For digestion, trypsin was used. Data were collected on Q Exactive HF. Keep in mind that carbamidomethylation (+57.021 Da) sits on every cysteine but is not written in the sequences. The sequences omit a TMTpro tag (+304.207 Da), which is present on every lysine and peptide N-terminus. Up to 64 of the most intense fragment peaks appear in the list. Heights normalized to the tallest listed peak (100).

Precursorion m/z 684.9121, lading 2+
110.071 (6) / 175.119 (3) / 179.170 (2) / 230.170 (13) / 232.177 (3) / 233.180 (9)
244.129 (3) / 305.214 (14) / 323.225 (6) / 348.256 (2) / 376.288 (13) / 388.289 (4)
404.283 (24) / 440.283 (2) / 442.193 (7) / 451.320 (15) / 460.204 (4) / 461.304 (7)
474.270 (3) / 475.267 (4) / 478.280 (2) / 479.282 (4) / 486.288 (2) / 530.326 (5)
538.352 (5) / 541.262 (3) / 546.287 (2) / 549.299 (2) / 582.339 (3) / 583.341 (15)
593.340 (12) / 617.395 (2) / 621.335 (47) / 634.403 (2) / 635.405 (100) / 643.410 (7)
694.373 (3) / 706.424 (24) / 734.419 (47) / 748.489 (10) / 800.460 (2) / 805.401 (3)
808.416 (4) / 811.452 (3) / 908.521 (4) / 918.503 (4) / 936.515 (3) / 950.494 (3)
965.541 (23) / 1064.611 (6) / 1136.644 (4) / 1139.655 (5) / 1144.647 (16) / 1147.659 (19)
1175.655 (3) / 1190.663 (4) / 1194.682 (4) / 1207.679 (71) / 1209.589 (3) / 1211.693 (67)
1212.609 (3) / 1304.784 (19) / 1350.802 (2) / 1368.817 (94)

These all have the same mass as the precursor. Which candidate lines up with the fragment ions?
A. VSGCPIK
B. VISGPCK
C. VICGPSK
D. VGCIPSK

The peptide is VGCIPSK (D). Ion types: b and y; matched: 4 for A, 4 for B, 7 for C and 11 for D.

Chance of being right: 99%
Assigned peaks: y3 635.405 | p 1368.817 | b3 621.335 | b4 734.419 | a4 706.424 | b1 404.283 | y6 965.541 | y1 451.320 | whole tag 305.214 | a1 376.288 | a3 593.340 | y4 748.489 | b2 461.304 | y2 538.352 | y5 908.521 | b6 918.503 | y6-18^2 474.270 | y3-18 617.395